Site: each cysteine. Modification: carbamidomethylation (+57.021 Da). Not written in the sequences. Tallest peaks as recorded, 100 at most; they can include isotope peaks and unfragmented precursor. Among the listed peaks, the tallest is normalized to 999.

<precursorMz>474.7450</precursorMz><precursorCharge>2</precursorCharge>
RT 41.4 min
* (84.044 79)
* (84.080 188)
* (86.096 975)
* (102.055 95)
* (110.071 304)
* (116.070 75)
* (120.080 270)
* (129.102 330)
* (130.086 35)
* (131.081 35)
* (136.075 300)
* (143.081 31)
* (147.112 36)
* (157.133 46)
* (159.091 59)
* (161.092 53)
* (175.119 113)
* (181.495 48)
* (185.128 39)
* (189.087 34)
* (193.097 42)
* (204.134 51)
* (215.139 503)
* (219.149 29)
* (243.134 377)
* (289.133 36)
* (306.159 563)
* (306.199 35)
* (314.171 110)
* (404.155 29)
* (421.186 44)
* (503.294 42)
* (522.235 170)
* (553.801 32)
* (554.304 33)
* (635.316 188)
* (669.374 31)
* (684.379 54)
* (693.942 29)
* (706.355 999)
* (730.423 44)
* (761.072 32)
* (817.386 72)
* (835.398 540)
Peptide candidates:
  IEALTDMR, probability 99%
Modifications: none; Chemical formula: C39H69N11O14S; Monoisotopic mass: 947.4746 Da; Precursor error: +0.9 ppm; Share of listed intensity explained: 68%; Backbone bonds with an ion: 7 of 7; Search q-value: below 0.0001; From protein: Exonuclease 1 (TGME49_212250, S8G5D9)
Peak annotations: 84.04 is imm E-H2O; 86.10 is imm L/I; 102.06 is imm E; 157.13 is internal AL-CO; 175.12 is y(1); 185.13 is internal AL; 215.14 is a(2); 243.13 is b(2); 289.13 is y(2)-NH3; 306.16 is y(2); 314.17 is b(3); 421.19 is y(3); 522.24 is y(4); 635.32 is y(5); 706.36 is y(6); 817.39 is y(7)-H2O; 835.40 is y(7)

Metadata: The biological source of the sample is Toxoplasma gondii ME49. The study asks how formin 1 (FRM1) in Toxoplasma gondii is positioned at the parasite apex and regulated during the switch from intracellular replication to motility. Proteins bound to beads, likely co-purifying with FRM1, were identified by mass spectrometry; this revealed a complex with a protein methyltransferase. Experimental condition: strain: ME49; extract: in-gel tryptic digest. Proteolysis was carried out with trypsin. Measurements were performed with Orbitrap Eclipse as the instrument.